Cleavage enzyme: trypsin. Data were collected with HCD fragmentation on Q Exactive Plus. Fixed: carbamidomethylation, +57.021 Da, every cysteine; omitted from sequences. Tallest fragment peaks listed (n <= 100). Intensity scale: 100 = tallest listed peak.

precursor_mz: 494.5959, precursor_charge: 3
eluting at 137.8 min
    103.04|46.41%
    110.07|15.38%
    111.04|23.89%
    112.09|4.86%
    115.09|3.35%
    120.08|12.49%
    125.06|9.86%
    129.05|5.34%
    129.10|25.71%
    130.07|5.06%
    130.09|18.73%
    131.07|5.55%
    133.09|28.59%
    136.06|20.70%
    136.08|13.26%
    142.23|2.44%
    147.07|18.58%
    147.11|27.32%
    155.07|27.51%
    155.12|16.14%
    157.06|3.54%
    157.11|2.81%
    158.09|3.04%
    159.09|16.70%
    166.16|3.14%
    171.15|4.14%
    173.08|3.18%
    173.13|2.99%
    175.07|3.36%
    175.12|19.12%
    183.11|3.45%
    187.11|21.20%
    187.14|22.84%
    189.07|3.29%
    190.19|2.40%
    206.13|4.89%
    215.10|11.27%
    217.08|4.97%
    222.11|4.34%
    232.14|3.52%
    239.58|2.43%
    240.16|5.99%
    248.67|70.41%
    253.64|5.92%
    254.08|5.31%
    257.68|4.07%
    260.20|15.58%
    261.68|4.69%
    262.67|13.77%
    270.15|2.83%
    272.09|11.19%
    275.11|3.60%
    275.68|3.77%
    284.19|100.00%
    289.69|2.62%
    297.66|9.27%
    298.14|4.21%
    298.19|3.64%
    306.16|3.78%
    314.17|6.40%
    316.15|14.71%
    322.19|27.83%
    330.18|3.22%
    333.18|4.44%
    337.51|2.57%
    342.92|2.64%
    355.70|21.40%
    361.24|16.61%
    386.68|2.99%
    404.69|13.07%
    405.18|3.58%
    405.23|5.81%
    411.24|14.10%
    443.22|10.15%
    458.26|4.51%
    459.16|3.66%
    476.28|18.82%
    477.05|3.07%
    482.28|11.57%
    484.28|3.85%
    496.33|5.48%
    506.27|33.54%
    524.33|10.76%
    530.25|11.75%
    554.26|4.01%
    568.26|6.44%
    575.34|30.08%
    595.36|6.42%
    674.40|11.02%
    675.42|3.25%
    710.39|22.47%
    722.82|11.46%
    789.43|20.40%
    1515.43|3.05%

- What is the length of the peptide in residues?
  13 residues in total.

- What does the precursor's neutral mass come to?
  1480.766 Da, which is the difference m/z − 1.00728 multiplied by 3.

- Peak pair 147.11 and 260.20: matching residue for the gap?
  The gap amounts to 113.09; the matching residue is leucine or isoleucine (L/I) at residue mass 113.08.

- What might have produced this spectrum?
  RKGS[Phospho]LADVVDTLK
P(correct): 0.99
Close rivals: -

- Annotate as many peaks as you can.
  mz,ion
147.11,y1
260.20,y2
361.24,y3
575.34,y5
674.40,y6
789.43,y7
404.69,b7(2+)
129.10,y1-18
130.09,y1-17
458.26,y4-18
411.24,b4-98
206.13,b4-98(2+)
524.33,b5-98
262.67,b5-98(2+)
595.36,b6-98
298.19,b6-98(2+)
710.39,b7-98
355.70,b7-98(2+)
405.23,b8-98(2+)
298.14,int VDT-18
314.17,int DVV
316.15,int VDT
112.09,R-17 immonium

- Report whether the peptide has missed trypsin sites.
  2 (after R1 and K2).

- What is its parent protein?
  Transcription factor SOX-5 (SOX5, P35711), residues 135 to 147 (shared; other genes: 1).

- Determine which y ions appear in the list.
  y1, y2, y3, y5, y6 and y7.

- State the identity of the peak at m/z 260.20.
  The peak at m/z 260.20 comes from y2, that is, the last 2 residues (LK), charge 1+.